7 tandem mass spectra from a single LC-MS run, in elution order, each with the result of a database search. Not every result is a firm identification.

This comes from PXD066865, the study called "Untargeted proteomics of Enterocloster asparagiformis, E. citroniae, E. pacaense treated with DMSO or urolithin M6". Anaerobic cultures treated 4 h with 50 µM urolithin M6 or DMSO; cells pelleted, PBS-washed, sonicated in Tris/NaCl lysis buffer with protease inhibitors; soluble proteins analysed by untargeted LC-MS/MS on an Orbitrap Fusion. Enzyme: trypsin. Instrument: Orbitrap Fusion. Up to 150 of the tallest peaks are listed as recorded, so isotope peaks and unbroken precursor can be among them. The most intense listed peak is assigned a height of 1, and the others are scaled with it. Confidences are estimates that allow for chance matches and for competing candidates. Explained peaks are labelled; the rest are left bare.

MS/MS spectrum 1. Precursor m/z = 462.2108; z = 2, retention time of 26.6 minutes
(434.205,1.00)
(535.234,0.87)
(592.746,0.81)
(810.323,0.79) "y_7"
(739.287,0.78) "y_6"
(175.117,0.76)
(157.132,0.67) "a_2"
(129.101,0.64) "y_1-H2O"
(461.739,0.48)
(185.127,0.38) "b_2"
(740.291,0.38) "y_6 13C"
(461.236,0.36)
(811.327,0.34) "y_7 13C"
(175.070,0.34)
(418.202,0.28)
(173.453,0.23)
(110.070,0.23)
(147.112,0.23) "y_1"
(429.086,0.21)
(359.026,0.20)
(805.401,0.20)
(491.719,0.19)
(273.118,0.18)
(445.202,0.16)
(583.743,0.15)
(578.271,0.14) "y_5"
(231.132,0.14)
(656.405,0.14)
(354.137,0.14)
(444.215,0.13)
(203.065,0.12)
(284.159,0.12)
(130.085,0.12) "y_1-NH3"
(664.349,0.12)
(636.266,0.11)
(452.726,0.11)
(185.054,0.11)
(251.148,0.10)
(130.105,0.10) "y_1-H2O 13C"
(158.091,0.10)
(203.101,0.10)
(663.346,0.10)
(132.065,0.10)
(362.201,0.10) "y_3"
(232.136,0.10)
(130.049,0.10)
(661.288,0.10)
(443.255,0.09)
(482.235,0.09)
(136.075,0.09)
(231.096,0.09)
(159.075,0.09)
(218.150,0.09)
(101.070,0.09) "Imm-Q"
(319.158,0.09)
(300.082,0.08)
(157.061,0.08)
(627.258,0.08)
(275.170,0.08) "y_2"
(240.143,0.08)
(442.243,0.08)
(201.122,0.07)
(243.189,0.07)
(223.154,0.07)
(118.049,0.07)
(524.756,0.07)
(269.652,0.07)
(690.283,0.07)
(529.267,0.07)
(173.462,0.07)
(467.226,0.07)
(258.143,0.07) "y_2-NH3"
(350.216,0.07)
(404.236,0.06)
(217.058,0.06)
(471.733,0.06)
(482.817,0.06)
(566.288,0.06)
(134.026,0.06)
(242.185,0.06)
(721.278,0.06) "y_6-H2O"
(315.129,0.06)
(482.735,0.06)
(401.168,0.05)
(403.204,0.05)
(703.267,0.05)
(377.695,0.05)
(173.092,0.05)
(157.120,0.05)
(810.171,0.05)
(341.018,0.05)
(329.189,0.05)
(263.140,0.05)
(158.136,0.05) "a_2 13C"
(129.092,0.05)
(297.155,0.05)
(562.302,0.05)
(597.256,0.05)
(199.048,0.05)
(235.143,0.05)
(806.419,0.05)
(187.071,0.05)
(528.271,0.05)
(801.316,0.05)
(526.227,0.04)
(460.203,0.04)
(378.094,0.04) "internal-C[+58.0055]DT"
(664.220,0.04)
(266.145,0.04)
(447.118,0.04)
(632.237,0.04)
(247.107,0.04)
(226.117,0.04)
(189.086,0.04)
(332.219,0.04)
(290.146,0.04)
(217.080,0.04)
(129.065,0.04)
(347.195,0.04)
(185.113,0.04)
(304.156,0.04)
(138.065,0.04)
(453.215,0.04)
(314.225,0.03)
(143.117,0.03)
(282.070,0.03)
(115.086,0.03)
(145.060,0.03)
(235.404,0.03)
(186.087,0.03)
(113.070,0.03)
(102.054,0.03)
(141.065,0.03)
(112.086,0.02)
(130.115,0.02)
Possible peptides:
1. IAC[+58.0055]DTSQK [0.90]

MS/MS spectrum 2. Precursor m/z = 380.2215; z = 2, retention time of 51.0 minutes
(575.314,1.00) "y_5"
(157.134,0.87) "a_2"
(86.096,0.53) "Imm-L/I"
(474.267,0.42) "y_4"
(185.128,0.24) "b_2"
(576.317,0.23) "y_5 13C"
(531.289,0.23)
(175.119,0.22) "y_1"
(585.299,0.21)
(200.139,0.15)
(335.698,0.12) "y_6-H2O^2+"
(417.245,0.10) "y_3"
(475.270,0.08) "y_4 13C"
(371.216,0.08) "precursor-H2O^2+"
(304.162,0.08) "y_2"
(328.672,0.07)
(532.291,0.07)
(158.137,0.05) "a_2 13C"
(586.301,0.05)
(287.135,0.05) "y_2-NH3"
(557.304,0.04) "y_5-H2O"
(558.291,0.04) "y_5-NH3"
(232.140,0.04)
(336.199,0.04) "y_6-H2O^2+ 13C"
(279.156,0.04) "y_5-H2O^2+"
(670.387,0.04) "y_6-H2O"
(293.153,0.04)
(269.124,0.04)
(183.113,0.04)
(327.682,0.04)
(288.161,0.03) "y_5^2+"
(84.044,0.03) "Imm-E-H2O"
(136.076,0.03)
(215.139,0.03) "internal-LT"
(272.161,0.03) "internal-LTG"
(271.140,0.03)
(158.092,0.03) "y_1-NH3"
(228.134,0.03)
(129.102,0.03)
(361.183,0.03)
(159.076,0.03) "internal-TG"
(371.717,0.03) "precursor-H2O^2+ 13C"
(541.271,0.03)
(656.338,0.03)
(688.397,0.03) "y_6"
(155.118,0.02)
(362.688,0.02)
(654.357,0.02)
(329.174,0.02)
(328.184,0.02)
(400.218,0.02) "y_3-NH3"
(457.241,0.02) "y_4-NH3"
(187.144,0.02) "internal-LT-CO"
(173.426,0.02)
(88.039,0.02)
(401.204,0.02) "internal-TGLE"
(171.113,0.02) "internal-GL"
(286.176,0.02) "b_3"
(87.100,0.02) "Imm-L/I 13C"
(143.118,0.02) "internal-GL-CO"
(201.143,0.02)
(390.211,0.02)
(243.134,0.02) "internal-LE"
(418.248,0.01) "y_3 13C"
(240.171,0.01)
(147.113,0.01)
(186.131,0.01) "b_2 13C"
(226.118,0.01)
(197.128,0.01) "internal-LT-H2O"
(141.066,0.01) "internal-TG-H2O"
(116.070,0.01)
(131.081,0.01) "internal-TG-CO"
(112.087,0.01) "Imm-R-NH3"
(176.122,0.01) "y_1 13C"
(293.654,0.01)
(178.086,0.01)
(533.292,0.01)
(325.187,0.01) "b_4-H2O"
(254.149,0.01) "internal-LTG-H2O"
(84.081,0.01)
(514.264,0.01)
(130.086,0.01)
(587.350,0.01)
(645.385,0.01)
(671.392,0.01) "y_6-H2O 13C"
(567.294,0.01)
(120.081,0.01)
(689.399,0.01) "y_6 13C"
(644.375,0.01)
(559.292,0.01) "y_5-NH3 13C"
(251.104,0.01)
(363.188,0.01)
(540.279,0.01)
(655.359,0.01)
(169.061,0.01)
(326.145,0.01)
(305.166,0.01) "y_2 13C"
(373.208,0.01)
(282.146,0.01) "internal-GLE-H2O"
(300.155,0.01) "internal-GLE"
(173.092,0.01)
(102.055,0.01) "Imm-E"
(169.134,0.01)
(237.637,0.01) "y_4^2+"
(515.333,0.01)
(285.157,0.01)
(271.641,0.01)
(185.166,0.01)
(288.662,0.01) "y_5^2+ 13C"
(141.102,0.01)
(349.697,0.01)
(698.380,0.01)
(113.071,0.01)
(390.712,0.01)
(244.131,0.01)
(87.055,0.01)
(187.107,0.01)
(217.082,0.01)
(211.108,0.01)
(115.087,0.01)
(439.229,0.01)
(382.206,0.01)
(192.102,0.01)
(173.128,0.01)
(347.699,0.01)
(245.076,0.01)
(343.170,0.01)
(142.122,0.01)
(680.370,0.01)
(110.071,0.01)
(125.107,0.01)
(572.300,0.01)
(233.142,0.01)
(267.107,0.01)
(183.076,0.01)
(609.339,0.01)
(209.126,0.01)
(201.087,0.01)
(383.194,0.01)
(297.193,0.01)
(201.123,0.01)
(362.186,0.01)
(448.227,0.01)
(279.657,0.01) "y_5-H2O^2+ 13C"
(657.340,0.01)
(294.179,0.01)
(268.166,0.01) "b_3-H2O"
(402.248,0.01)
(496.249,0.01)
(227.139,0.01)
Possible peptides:
1. ALTGLER [0.95]
Modified residues: none | Chemical formula: C32H58N10O11 | Theoretical neutral mass: 758.4287 Da | Precursor error: -0.3 ppm | Intensity explained: 72% | Order not fixed by the main ion series: none

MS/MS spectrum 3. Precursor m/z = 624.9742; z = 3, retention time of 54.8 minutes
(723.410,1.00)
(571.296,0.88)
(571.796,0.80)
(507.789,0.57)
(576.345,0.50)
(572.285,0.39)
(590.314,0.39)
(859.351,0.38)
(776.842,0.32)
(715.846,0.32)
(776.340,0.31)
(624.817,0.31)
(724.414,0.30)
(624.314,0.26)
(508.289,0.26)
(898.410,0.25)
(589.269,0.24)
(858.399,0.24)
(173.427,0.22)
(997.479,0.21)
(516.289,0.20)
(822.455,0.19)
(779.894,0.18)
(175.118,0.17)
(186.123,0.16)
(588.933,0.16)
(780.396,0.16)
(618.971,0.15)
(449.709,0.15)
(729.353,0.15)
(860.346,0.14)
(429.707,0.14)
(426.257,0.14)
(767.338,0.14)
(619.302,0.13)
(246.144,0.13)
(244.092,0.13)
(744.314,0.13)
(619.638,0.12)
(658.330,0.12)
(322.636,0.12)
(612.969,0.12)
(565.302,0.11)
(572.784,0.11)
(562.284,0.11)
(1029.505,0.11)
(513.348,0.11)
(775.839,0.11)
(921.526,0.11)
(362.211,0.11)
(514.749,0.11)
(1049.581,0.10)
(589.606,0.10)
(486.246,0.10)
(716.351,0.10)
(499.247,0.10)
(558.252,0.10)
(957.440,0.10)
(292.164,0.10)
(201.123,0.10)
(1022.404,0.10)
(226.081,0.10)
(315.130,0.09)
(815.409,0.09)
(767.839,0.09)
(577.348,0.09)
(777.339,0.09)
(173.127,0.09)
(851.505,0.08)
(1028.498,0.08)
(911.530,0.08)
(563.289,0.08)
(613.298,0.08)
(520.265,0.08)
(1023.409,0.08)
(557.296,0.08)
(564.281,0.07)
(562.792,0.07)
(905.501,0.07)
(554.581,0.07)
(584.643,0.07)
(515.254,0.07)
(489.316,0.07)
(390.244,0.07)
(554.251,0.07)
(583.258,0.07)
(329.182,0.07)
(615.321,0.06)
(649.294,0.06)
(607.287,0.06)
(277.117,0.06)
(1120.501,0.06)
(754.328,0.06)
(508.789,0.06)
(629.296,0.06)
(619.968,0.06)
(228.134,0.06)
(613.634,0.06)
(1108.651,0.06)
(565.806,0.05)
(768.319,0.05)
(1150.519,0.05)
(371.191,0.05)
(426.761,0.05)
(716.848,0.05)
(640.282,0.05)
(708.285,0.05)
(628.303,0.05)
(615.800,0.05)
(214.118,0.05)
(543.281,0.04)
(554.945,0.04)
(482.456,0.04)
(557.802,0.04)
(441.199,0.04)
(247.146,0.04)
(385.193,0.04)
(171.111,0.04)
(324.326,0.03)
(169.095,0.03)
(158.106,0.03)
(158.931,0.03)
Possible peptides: unknown

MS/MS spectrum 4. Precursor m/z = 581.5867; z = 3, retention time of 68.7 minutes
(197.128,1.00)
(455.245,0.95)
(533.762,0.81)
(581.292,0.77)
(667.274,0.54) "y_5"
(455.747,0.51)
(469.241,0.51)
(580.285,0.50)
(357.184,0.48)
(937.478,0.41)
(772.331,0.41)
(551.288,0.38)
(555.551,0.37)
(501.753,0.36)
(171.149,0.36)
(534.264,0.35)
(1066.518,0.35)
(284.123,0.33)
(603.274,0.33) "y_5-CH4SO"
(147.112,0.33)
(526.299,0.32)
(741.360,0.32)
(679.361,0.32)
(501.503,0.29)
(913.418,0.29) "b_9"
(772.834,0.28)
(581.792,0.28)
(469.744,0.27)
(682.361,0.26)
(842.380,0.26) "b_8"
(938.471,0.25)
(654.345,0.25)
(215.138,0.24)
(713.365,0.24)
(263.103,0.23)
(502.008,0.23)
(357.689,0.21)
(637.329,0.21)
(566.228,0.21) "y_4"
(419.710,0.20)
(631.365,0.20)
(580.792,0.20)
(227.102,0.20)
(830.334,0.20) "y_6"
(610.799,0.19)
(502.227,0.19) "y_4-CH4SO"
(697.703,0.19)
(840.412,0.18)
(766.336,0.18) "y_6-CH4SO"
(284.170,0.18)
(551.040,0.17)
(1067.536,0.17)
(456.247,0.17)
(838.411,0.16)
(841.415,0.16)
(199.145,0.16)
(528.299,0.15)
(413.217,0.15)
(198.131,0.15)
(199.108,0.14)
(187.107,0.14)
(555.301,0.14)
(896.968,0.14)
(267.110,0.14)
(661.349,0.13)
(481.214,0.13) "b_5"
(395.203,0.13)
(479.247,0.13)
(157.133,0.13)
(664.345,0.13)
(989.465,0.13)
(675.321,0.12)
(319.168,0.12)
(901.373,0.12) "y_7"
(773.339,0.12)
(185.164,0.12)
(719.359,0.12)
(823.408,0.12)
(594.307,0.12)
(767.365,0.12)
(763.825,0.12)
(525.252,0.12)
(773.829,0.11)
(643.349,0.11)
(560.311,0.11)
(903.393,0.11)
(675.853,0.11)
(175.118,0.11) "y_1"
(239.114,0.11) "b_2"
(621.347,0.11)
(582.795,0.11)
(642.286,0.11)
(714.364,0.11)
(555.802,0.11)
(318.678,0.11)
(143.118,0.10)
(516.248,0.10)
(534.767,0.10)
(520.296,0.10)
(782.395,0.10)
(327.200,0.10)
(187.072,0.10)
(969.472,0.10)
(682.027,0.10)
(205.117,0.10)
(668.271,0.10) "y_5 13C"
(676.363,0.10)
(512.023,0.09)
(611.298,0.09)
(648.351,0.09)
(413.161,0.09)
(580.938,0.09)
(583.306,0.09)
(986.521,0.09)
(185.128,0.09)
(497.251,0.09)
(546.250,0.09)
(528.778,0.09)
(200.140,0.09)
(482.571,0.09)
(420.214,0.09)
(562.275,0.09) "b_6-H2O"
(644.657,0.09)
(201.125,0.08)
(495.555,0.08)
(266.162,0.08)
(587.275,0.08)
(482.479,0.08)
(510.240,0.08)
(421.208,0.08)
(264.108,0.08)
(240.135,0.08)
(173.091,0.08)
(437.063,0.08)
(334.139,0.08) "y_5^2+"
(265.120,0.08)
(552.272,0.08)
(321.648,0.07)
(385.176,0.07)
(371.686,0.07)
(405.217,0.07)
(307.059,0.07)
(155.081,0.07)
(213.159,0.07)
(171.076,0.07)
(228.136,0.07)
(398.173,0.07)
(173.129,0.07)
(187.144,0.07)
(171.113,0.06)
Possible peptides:
1. THNAGVFDAYTDEM[Oxidation]R [0.90]
Modified residues: oxidation on M14 | Chemical formula: C73H107N21O27S | Theoretical neutral mass: 1741.7366 Da | Precursor error: +1.0 ppm | Intensity explained: 11% | Order not fixed by the main ion series: T1-H2, N3-G5, V6-D8, D12-M14

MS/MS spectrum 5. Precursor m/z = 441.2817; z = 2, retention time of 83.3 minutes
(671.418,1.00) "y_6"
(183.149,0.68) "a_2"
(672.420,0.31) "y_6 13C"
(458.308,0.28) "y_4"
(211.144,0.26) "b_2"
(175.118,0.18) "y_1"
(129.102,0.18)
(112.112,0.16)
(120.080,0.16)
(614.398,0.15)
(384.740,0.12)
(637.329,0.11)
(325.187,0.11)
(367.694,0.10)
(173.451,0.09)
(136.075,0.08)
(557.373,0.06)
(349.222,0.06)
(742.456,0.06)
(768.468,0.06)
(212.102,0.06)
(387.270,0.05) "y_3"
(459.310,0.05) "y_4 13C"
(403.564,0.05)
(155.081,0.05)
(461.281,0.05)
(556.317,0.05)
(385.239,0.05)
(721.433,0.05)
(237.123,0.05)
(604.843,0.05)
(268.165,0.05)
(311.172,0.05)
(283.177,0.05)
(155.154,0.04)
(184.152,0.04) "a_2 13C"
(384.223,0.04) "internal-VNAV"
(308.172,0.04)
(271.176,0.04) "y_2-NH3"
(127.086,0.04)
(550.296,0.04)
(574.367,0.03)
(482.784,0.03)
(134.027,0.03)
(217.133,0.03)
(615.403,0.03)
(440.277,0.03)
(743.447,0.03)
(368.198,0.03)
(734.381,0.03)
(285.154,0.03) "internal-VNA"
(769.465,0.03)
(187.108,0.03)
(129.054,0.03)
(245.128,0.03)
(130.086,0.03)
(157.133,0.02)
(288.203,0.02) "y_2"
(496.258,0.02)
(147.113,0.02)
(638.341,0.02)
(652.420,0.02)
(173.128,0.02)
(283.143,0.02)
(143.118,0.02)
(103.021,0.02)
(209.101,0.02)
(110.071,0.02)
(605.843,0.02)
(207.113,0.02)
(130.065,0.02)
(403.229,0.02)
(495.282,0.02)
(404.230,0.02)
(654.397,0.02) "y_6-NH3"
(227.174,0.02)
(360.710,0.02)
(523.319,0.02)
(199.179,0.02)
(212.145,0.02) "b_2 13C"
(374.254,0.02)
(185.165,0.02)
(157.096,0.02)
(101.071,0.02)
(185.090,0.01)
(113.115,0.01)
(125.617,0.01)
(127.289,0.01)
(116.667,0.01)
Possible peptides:
1. PIVNAVIR [0.50]

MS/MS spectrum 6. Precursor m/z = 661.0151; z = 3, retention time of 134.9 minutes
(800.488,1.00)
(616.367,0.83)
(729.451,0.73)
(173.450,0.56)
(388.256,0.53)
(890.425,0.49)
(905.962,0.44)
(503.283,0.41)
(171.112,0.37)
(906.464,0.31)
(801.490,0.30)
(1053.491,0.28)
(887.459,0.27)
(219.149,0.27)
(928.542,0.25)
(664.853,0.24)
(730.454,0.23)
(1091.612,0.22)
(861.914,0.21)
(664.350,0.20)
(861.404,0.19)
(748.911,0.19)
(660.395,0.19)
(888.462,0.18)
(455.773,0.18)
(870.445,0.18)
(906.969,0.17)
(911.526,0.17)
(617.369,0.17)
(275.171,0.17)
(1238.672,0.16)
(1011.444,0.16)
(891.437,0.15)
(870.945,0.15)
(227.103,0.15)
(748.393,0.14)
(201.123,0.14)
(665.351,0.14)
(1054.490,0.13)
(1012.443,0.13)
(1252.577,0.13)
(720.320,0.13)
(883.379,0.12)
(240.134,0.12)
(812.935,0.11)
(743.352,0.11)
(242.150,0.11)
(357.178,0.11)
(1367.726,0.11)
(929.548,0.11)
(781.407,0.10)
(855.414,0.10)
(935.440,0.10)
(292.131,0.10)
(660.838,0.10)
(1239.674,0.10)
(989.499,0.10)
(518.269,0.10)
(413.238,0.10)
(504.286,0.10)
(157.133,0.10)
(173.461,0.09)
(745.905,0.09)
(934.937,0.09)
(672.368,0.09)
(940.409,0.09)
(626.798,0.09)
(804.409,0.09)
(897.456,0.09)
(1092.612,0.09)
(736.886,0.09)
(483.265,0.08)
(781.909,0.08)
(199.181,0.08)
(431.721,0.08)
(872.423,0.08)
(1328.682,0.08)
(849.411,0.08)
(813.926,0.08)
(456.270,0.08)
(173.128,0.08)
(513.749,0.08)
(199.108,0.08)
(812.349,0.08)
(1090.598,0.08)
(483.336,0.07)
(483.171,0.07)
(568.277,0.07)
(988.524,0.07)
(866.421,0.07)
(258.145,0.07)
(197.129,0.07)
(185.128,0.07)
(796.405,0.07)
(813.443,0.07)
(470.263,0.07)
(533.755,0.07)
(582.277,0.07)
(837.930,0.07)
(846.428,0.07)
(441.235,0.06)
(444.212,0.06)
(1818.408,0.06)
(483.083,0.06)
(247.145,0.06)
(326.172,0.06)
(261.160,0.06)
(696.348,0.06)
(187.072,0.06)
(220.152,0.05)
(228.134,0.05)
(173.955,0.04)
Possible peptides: no reliable match

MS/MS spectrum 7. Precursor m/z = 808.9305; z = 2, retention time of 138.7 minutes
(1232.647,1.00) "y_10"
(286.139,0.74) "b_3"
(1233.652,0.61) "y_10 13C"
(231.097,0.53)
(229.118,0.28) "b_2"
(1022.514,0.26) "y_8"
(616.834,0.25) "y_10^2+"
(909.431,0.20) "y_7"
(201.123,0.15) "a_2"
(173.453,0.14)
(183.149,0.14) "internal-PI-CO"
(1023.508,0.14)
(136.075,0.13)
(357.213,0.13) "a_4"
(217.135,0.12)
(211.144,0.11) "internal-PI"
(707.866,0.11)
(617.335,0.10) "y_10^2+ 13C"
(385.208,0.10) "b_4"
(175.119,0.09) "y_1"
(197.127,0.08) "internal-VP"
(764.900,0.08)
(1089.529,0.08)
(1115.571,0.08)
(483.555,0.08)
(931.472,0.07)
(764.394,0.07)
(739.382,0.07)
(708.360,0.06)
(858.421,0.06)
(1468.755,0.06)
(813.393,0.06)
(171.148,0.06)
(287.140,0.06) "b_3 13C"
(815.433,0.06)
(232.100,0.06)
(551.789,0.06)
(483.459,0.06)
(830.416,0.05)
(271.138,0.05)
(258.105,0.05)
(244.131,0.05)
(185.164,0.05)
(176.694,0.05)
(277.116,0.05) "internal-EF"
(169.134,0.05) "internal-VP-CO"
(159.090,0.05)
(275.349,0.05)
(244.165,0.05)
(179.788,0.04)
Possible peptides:
1. DLGVPIISEEEFLR [0.90]
Modified residues: none | Chemical formula: C73H117N17O24 | Theoretical neutral mass: 1615.8457 Da | Precursor error: +0.4 ppm | Intensity explained: 62% | Order not fixed by the main ion series: D1-L2, P5-I6, S8-L13